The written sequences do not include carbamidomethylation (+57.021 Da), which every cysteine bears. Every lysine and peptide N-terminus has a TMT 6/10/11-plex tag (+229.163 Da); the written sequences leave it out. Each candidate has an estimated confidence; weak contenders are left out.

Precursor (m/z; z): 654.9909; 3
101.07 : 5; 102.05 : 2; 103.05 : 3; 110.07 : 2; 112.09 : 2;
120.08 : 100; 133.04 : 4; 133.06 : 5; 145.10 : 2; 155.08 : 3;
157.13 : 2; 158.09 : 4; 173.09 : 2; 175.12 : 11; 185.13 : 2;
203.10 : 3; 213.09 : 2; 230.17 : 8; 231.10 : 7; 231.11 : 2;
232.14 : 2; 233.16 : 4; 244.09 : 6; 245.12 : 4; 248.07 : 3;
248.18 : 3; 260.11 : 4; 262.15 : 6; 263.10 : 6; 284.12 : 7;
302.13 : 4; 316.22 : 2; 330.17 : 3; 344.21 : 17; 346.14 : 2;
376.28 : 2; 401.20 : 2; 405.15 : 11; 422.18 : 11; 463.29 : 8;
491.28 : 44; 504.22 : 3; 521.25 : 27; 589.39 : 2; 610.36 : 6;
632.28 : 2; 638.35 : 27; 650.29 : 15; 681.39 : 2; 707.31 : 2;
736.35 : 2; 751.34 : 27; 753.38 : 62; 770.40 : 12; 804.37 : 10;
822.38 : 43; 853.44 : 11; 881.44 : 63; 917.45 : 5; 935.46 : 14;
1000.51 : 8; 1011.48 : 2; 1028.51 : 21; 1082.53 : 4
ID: NFFDQFLATEVCSR
Match confidence: 99%
Other candidates: none found
PTMs: only the fixed ones | Mass error: +0.0 ppm | Bonds covered: 13 of 13 | From protein: Gastric triacylglycerol lipase (LIPF, P07098) | Termini: one end was not made by the enzyme | Stretches of unproven order: none
Fragment ions: 175.12 = y1, 262.15 = y2, 422.18 = y3, 521.25 = y4, 650.29 = y5, 751.34 = y6, 822.38 = y7, 935.46 = y8, 1082.53 = y9, 344.21 = b1, 491.28 = b2, 638.35 = b3, 753.38 = b4, 881.44 = b5, 1028.51 = b6, 158.09 = y1-NH3, 245.12 = y2-NH3, 405.15 = y3-NH3, 504.22 = y4-NH3, 632.28 = y5-H2O, 804.37 = y7-H2O, 917.45 = y8-H2O, 736.35 = b4-NH3, 1011.48 = b6-NH3, 316.22 = a1, 463.29 = a2, 610.36 = a3, 853.44 = a5, 1000.51 = a6, 145.10 = int AT-CO, 155.08 = int AT-H2O, 157.13 = int LA-CO, 173.09 = int AT, 185.13 = int LA, 203.10 = int TE-CO, 213.09 = int TE-H2O, 231.10 = int TE, 244.09 = int DQ, 248.07 = int CS, 260.11 = int VC, 263.10 = int FD, 284.12 = int ATE-H2O, 302.13 = int ATE, 330.17 = int TEV, 401.20 = int ATEV, 101.07 = imm(Q), 102.05 = imm(E), 112.09 = imm(R-NH3), 120.08 = imm(F), 133.04 = imm(C(cam)), 230.17 = tag ion

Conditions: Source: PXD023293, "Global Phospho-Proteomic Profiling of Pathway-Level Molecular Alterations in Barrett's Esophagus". Species: Homo sapiens. The sample: material: esophageal biopsy; multiplexed: Barrett's esophagus, paired adjacent normal and non-Barrett's control biopsies. Cleaved with trypsin. MS used: Q Exactive HF-X. The software merged each recognised isotope cluster into one peak at charge 1.